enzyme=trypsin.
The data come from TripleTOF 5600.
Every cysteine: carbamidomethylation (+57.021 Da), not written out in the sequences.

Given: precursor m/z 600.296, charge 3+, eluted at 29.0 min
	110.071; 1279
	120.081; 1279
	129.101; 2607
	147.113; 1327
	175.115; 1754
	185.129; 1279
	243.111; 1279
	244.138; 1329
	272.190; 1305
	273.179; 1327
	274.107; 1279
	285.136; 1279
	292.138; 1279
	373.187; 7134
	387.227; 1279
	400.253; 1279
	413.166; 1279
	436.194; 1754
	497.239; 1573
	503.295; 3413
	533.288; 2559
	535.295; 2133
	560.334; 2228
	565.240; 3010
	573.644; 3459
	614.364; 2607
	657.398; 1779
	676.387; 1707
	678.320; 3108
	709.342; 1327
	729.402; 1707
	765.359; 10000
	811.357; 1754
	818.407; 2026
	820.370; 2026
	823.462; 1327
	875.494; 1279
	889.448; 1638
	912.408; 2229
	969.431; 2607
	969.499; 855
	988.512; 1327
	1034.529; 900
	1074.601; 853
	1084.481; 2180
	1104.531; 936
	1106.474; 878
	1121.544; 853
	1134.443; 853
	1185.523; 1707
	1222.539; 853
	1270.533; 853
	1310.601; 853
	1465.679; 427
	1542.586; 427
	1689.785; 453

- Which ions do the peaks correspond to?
  y(3) +TCR = 436.194 | y(4) +E = 565.240 | y(5) +L = 678.320 | y(6) +S = 765.359 | y(7) +F = 912.408 | y(8) +G = 969.431 | y(9) +D = 1084.481 | y(10) +T = 1185.523 | b(3) +RTD = 373.187 | b(5) +IK = 614.364 | b(9) = 1034.529 | b(10) +S = 1121.544 | b(10)-NH3 = 1104.531 | F immonium = 120.081

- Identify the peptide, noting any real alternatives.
  RTDIKTDGFSLETCR
Estimated probability: 0.99